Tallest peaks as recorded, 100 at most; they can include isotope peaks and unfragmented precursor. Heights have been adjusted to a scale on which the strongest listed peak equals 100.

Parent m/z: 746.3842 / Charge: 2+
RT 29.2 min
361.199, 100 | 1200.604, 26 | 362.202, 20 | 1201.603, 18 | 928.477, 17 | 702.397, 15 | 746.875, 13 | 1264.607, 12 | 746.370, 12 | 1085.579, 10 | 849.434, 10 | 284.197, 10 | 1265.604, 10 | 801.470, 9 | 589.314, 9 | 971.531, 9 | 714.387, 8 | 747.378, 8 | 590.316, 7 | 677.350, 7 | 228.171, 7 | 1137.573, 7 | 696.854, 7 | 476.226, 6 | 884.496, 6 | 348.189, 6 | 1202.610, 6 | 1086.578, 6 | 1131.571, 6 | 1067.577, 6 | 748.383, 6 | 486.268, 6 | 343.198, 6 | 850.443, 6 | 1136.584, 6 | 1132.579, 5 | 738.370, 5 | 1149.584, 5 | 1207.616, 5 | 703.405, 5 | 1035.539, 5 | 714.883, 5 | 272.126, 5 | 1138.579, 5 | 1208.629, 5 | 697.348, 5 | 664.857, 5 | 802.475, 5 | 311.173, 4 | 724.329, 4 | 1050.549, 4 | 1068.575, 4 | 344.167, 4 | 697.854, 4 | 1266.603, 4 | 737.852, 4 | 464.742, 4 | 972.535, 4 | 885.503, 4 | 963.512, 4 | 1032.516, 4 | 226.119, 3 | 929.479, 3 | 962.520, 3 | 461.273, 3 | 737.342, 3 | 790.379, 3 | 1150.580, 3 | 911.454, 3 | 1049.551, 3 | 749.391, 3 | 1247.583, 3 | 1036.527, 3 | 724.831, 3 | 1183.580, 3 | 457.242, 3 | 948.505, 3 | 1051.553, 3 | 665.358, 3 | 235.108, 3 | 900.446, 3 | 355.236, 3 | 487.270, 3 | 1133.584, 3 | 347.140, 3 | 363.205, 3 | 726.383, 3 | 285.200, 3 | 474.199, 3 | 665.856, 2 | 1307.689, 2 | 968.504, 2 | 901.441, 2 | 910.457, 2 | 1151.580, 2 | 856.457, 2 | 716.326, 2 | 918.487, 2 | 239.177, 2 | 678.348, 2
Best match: VKDNSM[+15.9949]VIIDWR
Estimated probability: 99%
Modifications: oxidation on M6; Calculated monoisotopic mass: 1490.7551 Da; Explained intensity: 59%; Protein: Basic juvenile hormone-suppressible protein 1 (LOC113509921, A0A6J1WF64); Protein positions: 208-219; Taxon: Galleria mellonella; Order taken from the database: W11-R12
Marked peaks: 228.171 is b2 | 343.198 is b3 | 344.167 is y2-NH3 | 361.199 is y2 | 362.202 is y2 iso1 | 363.205 is y2 iso2 | 457.242 is b4 | 476.226 is y3 | 589.314 is y4 | 664.857 is y11-CH4SO²⁺ | 665.358 is y11-CH4SO²⁺ iso1 | 665.856 is y11-CH4SO²⁺ iso2 | 696.854 is y11²⁺ | 702.397 is y5 | 703.405 is y5 iso1 | 714.387 is precursor-CH4SO²⁺ | 714.883 is precursor-CH4SO²⁺ iso1 | 726.383 is b7-CH4SO | 790.379 is b7 | 801.470 is y6 | 802.475 is y6 iso1 | 948.505 is y7 | 971.531 is y8-CH4SO | 972.535 is y8-CH4SO iso1 | 1035.539 is y8 | 1067.577 is b10-CH4SO | 1068.575 is b10-CH4SO iso1 | 1085.579 is y9-CH4SO | 1086.578 is y9-CH4SO iso1 | 1131.571 is b10 | 1132.579 is b10 iso1 | 1133.584 is b10 iso2 | 1149.584 is y9 | 1150.580 is y9 iso1 | 1151.580 is y9 iso2 | 1200.604 is y10-CH4SO | 1201.603 is y10-CH4SO iso1 | 1202.610 is y10-CH4SO iso2 | 1247.583 is y10-NH3 | 1264.607 is y10 | 1265.604 is y10 iso1 | 1266.603 is y10 iso2
Apparently also in the isolation window: AIVASSLTASEINSK, 2+, precursor 745.91. Ions: 284.197 is b3 | 348.189 is y3 | 355.236 is b4 | 461.273 is y4 | 590.316 is y5 | 677.350 is y6 | 748.383 is y7 | 849.434 is y8 | 962.520 is y9 | 1049.551 is y10 | 1136.584 is y11 | 1207.616 is y12

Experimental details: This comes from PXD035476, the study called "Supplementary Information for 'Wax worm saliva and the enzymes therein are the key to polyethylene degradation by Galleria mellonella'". Sample origin: Galleria mellonella. Sample details: material: saliva; time: larva; medium: beeswax. The proteins were cleaved with trypsin. Note that the instrument was Q Exactive HF.